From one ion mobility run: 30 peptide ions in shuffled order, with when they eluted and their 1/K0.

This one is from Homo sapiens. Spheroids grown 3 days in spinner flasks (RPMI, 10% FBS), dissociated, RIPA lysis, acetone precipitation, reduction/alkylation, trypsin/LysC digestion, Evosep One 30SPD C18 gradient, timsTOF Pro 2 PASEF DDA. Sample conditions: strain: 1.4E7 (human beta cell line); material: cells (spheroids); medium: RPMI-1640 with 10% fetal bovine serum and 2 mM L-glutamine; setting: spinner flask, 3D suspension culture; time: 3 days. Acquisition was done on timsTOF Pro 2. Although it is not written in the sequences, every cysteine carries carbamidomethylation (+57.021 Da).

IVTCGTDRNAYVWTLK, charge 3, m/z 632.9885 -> 1/K0 0.873, RT 28.0 min
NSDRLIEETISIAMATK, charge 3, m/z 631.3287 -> 1/K0 0.875, RT 41.3 min
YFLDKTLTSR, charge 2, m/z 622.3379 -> 1/K0 0.949, RT 22.5 min
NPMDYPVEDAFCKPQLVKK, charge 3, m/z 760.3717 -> 1/K0 0.952, RT 28.7 min
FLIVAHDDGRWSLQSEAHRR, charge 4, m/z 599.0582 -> 1/K0 0.849, RT 23.8 min
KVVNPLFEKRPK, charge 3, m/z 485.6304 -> 1/K0 0.787, RT 12.2 min
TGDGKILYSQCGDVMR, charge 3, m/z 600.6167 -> 1/K0 0.809, RT 18.5 min
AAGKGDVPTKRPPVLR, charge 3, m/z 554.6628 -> 1/K0 0.862, RT 9.3 min
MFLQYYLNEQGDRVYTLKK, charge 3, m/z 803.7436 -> 1/K0 0.985, RT 33.6 min
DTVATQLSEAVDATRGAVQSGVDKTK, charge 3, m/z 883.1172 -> 1/K0 1.125, RT 34.9 min
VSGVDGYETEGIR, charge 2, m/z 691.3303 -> 1/K0 0.955, RT 18.2 min
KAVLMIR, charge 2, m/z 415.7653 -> 1/K0 0.785, RT 14.6 min
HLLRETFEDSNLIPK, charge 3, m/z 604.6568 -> 1/K0 0.901, RT 27.2 min
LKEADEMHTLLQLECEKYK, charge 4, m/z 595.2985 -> 1/K0 0.868, RT 31.1 min
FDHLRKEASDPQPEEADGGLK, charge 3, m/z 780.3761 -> 1/K0 0.879, RT 11.7 min
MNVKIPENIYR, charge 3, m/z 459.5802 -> 1/K0 0.811, RT 25.3 min
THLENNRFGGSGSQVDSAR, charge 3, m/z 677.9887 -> 1/K0 0.837, RT 9.3 min
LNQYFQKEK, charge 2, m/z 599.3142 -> 1/K0 0.922, RT 10.5 min
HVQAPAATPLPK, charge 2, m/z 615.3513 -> 1/K0 0.921, RT 13.0 min
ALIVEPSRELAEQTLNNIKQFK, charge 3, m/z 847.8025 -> 1/K0 1.086, RT 36.8 min
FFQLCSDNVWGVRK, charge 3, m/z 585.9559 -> 1/K0 0.840, RT 33.0 min
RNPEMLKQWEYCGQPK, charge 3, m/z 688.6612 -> 1/K0 0.912, RT 20.3 min
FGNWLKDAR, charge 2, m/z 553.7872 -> 1/K0 0.888, RT 22.3 min
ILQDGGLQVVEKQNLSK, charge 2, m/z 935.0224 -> 1/K0 1.202, RT 23.8 min
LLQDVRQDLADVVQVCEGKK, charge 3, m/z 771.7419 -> 1/K0 0.998, RT 34.7 min
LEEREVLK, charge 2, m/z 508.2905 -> 1/K0 0.836, RT 9.9 min
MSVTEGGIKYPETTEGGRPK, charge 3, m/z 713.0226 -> 1/K0 0.959, RT 16.7 min
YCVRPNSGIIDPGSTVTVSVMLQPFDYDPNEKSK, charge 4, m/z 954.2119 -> 1/K0 1.123, RT 38.7 min
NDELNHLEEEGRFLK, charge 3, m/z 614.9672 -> 1/K0 0.843, RT 27.6 min
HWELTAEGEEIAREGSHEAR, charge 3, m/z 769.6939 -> 1/K0 0.997, RT 24.2 min